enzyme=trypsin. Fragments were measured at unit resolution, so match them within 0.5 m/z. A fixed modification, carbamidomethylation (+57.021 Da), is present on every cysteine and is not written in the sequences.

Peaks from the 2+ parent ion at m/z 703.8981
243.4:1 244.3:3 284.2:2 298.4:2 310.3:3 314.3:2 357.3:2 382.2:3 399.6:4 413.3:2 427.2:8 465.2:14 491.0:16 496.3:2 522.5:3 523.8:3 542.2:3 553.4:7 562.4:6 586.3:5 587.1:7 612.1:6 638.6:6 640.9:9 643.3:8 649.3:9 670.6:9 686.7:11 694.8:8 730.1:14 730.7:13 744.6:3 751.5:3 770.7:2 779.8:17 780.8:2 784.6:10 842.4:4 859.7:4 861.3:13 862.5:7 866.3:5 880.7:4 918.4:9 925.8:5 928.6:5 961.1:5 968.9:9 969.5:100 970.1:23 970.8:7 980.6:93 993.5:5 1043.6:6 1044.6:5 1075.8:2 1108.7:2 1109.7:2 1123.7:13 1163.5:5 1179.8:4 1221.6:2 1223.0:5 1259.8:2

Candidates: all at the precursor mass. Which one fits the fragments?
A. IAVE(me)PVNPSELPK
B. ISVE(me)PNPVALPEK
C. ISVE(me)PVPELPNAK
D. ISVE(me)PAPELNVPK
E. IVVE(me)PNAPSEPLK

Option A. b and y ions that find a matching peak: 14 for A, 1 for B, 2 for C, 2 for D and 2 for E.

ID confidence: probable, 90%
Matched peaks:
244.3 y2
284.2 b3
357.3 y3
427.2 b4
491.0 y9^2+
562.4 y10^2+
612.1 y11^2+
670.6 y6
784.6 y7
980.6 y9
1123.7 y10
1163.5 b11